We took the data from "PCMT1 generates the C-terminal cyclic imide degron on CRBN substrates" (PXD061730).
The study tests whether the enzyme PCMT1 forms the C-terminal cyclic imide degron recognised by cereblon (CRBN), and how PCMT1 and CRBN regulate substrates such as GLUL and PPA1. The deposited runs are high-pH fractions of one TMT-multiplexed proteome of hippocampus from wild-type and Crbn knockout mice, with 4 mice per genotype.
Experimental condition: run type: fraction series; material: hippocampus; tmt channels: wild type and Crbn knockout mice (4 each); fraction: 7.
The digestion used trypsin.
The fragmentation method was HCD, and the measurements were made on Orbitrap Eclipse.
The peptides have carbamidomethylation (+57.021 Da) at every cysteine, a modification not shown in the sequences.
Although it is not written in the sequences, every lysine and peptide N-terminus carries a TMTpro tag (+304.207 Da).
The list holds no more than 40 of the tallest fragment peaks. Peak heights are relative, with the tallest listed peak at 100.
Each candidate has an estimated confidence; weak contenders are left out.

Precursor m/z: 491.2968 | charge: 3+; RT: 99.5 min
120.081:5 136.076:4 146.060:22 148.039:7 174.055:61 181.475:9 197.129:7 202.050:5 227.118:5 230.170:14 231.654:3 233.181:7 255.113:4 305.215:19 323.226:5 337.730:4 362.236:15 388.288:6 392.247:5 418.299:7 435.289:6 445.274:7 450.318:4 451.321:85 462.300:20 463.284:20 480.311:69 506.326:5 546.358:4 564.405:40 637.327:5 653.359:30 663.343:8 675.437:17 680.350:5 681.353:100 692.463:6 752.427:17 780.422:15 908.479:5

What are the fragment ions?
451.321 y1, 564.405 y2, 692.463 y3, 362.236 b1, 463.284 b2, 681.353 b3, 780.422 b4, 908.479 b5, 675.437 y3-NH3, 445.274 b2-H2O, 663.343 b3-H2O, 435.289 a2, 653.359 a3, 752.427 a4, 305.215 whole tag

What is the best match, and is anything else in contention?
  GTW[Dioxidation]VQLK: 0.90

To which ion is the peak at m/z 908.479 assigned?
You are looking at b5 at m/z 908.479, which corresponds to the first 5 residues (GTWVQ), charge 1+.

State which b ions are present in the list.
b1, b2, b3, b4 and b5.